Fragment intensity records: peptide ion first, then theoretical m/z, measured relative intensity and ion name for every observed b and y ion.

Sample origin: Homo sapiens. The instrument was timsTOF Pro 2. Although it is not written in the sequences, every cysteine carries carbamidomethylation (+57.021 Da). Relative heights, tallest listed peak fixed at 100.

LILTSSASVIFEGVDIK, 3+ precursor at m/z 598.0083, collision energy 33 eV
(130.602, 5) [y2++]; (260.197, 12) [y2]; (375.224, 44) [y3]; (474.292, 34) [y4]
(510.292, 22) [y9++]; (531.314, 43) [y5]; (660.356, 27) [y6]; (686.408, 34) [b7]
(773.440, 27) [b8]; (807.425, 100) [y7]; (872.509, 18) [b9]; (920.509, 46) [y8]
(985.593, 27) [b10]; (1177.646, 6) [y11]; (1264.678, 24) [y12]; (1351.710, 23) [y13]

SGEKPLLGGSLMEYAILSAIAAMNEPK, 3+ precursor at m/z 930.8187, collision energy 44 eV
(244.166, 60) [y2]; (402.198, 17) [b4]; (487.251, 38) [y4]; (520.293, 59) [b11++]
(585.813, 40) [b12++]; (612.335, 43) [b6]; (618.292, 43) [y5]; (650.334, 41) [b13++]
(689.329, 80) [y6]; (725.419, 48) [b7]; (731.866, 99) [b14++]; (760.366, 71) [y7]
(767.385, 49) [b15++]; (823.927, 54) [b16++]; (873.450, 100) [y8]; (876.439, 18) [y16++]
(880.469, 47) [b17++]; (926.494, 43) [b10]; (932.981, 55) [y17++]; (944.487, 32) [y9]
(1016.045, 67) [b20++]; (1031.519, 38) [y10]; (1033.518, 22) [y20++]; (1039.578, 28) [b11]
(1051.564, 40) [b21++]; (1144.603, 44) [y11]; (1146.603, 55) [y22++]; (1170.619, 14) [b12]
(1257.687, 5) [y12]; (1299.661, 32) [b13]; (1491.788, 25) [y14]; (1533.762, 20) [b15]

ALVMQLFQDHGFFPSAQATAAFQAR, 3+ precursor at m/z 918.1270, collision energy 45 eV
(521.283, 55) [y4]; (592.300, 64) [b10++]; (592.320, 84) [y5]; (609.815, 100) [y12++]
(694.345, 58) [b12++]; (835.442, 30) [y8]; (911.437, 63) [y17++]; (1034.538, 52) [y10]
(1049.000, 72) [y19++]; (1105.542, 65) [y20++]; (1218.623, 18) [y12]; (1235.092, 64) [y22++]
(1569.781, 8) [y15]

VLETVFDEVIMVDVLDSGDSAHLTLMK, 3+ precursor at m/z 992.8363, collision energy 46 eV
(213.160, 45) [b2]; (342.202, 70) [b3]; (391.237, 34) [y3]; (443.250, 48) [b4]
(492.285, 18) [y4]; (536.776, 78) [y10++]; (542.318, 85) [b5]; (580.292, 25) [y11++]
(605.369, 42) [y5]; (689.387, 58) [b6]; (694.348, 28) [y13++]; (742.428, 27) [y6]
(743.882, 60) [y14++]; (804.414, 62) [b7]; (813.465, 50) [y7]; (850.930, 45) [y16++]
(900.497, 28) [y8]; (916.450, 45) [y17++]; (933.456, 26) [b8]; (972.992, 100) [y18++]
(1015.524, 13) [y9]; (1022.526, 33) [y19++]; (1032.525, 45) [b9]; (1072.546, 26) [y10]
(1087.048, 44) [y20++]; (1144.561, 48) [y21++]; (1145.609, 18) [b10]; (1159.578, 45) [y11]
(1218.095, 46) [y22++]; (1267.630, 64) [y23++]; (1274.604, 28) [y12]; (1276.649, 5) [b11]
(1375.718, 47) [b12]; (1387.689, 39) [y13]; (1601.784, 30) [y15]